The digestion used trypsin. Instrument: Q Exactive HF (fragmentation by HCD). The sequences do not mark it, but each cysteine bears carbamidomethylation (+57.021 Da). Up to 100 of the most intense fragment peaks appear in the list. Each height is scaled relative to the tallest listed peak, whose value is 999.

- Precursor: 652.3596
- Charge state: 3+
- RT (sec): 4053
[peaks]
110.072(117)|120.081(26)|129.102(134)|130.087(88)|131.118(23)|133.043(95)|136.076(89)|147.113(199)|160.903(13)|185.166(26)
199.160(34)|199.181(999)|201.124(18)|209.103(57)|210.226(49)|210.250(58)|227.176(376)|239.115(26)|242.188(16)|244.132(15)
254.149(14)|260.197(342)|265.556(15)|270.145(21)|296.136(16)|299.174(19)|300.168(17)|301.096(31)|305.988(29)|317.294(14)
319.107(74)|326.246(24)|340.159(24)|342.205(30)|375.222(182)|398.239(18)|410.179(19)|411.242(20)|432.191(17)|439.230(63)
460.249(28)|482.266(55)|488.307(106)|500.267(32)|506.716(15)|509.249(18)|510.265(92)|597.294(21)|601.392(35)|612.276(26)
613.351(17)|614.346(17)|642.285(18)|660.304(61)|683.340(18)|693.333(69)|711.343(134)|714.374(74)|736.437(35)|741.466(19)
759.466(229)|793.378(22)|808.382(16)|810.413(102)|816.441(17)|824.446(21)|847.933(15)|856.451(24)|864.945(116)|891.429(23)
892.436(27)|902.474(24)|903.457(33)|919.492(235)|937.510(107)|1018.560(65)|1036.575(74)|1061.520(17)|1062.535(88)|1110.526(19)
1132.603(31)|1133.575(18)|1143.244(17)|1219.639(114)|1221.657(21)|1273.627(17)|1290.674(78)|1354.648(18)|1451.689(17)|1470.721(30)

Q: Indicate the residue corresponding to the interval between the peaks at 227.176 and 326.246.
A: The residue mass of valine (V) is 99.068, which matches the gap of 99.070.

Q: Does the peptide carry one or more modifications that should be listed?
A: None to report.

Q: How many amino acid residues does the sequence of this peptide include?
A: It has 18 residues.

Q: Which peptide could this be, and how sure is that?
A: LIVTTHASNVCGTLIDIK (confidence 0.99)

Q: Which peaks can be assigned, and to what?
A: a2 199.181 | b2 227.176 | y2 260.197 | y8 919.492 | y7 759.466 | y1 147.113 | y3 375.222 | y1-H2O 129.102 | Imm-H 110.072 | y16++ 864.945 | y11 1219.639 | b9 937.510 | y4 488.307 | Imm-C(cam) 133.043 | y1-NH3 130.087 | y12 1290.674 | y13++ 714.374 | int. CGT 319.107 | b10 1036.575 | y9 1018.560 | int. VTTH 439.230 | int. HA 209.103 | b7 736.437 | y5 601.392 | int. CGT-H2O 301.096 | y10 1132.603 | int. LID 342.205 | y8++ 460.249 | int. TH 239.115 | int. TTH 340.159 | b3 326.246 | y8-NH3 902.474 | int. HASN 410.179 | int. VT 201.124 | int. CGTL 432.191 | int. HAS 296.136 | y2-H2O 242.188